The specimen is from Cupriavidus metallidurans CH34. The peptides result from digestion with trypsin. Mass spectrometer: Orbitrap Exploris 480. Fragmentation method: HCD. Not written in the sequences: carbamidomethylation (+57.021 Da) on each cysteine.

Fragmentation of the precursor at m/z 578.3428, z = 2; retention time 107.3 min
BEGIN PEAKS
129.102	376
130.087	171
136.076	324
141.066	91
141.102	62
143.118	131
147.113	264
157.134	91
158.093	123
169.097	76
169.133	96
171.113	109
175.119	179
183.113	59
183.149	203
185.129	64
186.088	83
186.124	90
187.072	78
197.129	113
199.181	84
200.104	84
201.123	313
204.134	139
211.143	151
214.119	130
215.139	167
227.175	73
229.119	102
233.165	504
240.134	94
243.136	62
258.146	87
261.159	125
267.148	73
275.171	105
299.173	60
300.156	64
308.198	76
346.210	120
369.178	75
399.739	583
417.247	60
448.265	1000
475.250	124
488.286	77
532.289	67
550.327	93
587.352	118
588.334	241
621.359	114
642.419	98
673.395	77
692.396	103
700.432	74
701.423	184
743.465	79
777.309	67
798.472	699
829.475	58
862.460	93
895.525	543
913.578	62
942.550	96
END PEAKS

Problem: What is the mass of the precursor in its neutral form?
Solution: 1154.671 Da [(m/z − 1.00728) × 2].

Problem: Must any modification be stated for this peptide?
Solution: No, there is none to report.

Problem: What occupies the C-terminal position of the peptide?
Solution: Lysine [K].

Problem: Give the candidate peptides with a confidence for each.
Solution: FLPPLLEAAGK (0.99)

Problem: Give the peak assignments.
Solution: 129.102 -> y1-H2O | 130.087 -> y1-NH3 | 147.113 -> y1 | 183.149 -> internal-LP-CO | 186.124 -> y2-H2O | 199.181 -> internal-LL-CO | 200.104 -> internal-AAG | 204.134 -> y2 | 211.143 -> internal-LP | 215.139 -> internal-LE-CO | 227.175 -> internal-LL | 233.165 -> a2 | 243.136 -> internal-LE | 258.146 -> y3-NH3 | 261.159 -> b2 | 275.171 -> y3 | 308.198 -> internal-LPP | 346.210 -> y4 | 399.739 -> y8²⁺ | 448.265 -> y9²⁺ | 475.250 -> y5 | 550.327 -> internal-PPLLE | 588.334 -> y6 | 621.359 -> internal-PPLLEA | 701.423 -> y7 | 798.472 -> y8 | 895.525 -> y9

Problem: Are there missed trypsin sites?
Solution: Zero.

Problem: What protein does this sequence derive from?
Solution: Transcriptional regulator, IclR family (Rmet_3639, Q1LH65), residues 284 to 294.